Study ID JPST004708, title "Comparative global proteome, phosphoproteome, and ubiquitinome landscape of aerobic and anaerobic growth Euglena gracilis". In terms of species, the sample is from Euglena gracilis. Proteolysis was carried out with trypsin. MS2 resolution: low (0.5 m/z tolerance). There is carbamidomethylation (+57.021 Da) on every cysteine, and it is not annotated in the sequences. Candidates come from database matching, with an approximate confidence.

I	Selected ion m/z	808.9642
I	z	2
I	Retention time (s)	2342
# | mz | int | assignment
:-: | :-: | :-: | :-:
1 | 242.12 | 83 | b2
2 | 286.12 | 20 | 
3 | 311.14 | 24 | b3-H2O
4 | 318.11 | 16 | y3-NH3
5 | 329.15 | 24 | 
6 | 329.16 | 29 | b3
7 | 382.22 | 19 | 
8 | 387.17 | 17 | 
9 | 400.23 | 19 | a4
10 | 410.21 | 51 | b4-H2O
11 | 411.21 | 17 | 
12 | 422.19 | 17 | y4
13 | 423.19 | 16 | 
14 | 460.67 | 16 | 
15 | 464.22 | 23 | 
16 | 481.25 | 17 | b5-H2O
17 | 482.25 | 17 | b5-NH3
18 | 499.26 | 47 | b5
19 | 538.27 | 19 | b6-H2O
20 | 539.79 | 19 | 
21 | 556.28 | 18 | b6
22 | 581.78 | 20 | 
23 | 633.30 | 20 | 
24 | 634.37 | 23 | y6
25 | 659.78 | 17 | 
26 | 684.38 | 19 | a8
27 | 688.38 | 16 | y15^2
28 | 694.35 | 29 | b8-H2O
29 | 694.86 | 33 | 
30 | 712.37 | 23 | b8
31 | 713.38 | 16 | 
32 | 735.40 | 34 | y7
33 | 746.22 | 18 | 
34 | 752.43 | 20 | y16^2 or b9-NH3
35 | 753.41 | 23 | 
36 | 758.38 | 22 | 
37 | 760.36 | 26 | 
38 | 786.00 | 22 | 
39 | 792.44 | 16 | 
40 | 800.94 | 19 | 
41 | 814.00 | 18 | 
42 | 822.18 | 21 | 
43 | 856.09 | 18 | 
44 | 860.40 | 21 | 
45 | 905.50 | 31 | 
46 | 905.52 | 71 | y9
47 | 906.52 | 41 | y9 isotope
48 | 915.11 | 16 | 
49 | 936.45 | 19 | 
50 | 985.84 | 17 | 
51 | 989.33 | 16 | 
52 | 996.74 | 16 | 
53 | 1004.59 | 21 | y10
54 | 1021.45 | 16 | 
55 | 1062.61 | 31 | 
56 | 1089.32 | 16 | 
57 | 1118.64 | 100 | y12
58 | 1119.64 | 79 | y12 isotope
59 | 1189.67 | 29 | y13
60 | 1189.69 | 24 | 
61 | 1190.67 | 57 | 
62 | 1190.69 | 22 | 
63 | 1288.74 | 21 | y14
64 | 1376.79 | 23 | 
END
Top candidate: LQSVAGGVGLTVLSTSK
ID confidence: 0.99
Modifications: none; Precursor mass error: -0.4 ppm; Share of listed intensity explained: 52%; Bond coverage: 10 of 16; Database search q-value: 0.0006; Stretches of unproven order: L1-Q2, G9-L10, V12-L13, S14-K17